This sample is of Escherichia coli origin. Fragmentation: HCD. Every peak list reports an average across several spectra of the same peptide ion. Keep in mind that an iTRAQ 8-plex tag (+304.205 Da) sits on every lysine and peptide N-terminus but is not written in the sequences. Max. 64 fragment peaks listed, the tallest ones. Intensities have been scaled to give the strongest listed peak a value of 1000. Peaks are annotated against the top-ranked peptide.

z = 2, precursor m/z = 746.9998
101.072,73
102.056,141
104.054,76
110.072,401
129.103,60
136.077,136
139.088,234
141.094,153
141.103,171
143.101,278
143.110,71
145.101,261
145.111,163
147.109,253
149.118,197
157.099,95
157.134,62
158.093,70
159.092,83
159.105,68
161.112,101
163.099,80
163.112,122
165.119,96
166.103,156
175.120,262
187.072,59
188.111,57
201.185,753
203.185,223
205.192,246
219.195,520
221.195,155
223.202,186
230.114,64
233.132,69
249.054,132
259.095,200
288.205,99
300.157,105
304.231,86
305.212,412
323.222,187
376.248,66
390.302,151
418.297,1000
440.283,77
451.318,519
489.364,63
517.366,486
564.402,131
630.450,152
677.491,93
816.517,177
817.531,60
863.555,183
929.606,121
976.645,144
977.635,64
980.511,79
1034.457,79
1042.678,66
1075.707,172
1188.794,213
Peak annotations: 451.318: y1 +K, 564.402: y2 +L, 677.491: y3 +L, 863.555: y5 +GE, 976.645: y6 +I, 1075.707: y7 +V, 418.297: b1 +I, 517.366: b2 +V, 630.450: b3 +I, 816.517: b5 +GE, 929.606: b6 +L, 1042.678: b7 +L, 390.302: a1, 489.364: a2, 300.157: int(IGE), 102.056: imm. E, 305.212: intact tag, 817.531: b5 13C, 977.635: y6 13C
Possible sequences:
* IVIGELLK - 0.99
Elemental formula: C56[13C]14H125N15[15N]2O17
Calculated monoisotopic mass: 1491.9850 Da
Explained intensity: 37%
Bond coverage: 6 of 7
Protein match: Sugar phosphatase YbiV (ybiV, P75792)
Location: 91-98
Species: Escherichia coli